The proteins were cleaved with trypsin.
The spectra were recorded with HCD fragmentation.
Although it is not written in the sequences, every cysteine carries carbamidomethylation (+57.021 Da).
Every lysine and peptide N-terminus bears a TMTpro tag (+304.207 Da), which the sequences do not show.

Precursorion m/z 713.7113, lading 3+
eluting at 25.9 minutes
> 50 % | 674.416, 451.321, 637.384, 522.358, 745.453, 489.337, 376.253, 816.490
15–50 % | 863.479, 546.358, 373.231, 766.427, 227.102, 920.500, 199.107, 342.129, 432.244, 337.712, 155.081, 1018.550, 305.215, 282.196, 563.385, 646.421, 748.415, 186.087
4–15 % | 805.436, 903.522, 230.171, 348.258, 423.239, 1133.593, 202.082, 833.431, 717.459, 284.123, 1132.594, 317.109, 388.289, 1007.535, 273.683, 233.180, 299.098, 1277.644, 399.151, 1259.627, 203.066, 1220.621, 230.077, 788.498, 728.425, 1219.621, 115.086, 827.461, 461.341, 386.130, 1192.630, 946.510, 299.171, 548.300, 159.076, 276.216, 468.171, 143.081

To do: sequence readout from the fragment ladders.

The uncharged mass of the precursor at m/z 713.7113 (3+) is 2138.112 Da.

Reading from the C-terminal end, the y series starts at water plus a proton (19.018):
y1 451.321: +432.303 = K(+304.21)
y2 522.358: +71.037 = A
y3 637.384: +115.026 = D
y4 766.427: +129.043 = E
y5 863.479: +97.052 = P
y6 920.500: +57.021 = G
y7 1007.535: +87.035 = S
The whole peptide (MH+) lies 1131.58 above the last y ion, matching a gap of unknown composition

b series, N-terminal end first, starting from the mass of a proton (1.007):
b1 376.253: +375.246 = A with the terminal +304.21
b2 489.337: +113.084 = L/I
b3 546.358: +57.021 = G
b4 674.416: +128.058 = Q
b5 745.453: +71.037 = A
b6 816.490: +71.037 = A
b7 903.522: +87.032 = S
b8 1018.550: +115.028 = D
b9 1132.594: +114.044 = N
b10 1219.621: +87.027 = S

The spectrum matches ALGQAASDNSGPEDAK, whose calculated mass is 2138.110 Da. Caveat: nothing in these steps tells L from I.

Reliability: 99%
Identified fragments: 674.416 -> b4; 451.321 -> y1; 637.384 -> y3; 522.358 -> y2; 745.453 -> b5; 489.337 -> b2; 376.253 -> b1; 816.490 -> b6; 863.479 -> y5; 546.358 -> b3; 766.427 -> y4; 227.102 -> int(PE); 920.500 -> y6; 199.107 -> int(PE-28); 342.129 -> int(PED); 432.244 -> y5^2; 155.081 -> int(GP); 1018.550 -> b8; 305.215 -> whole tag; 646.421 -> a4; 748.415 -> y4-18; 186.087 -> int(GQ); 903.522 -> b7; 348.258 -> a1; 423.239 -> y5-18^2; 1133.593 -> b9 iso1; 202.082 -> int(NS); 717.459 -> a5; 284.123 -> int(GPE); 1132.594 -> b9; 317.109 -> int(SDN); 1007.535 -> y7; 299.098 -> int(SDN-18); 399.151 -> int(GPED); 1259.627 -> b11-17; 203.066 -> int(SD); 1220.621 -> b10 iso1; 230.077 -> int(DN); 788.498 -> a6; 728.425 -> b5-17; 1219.621 -> b10; 115.086 -> int(AA-28); 461.341 -> a2; 299.171 -> int(LGQ); 159.076 -> int(AS); 143.081 -> int(AA)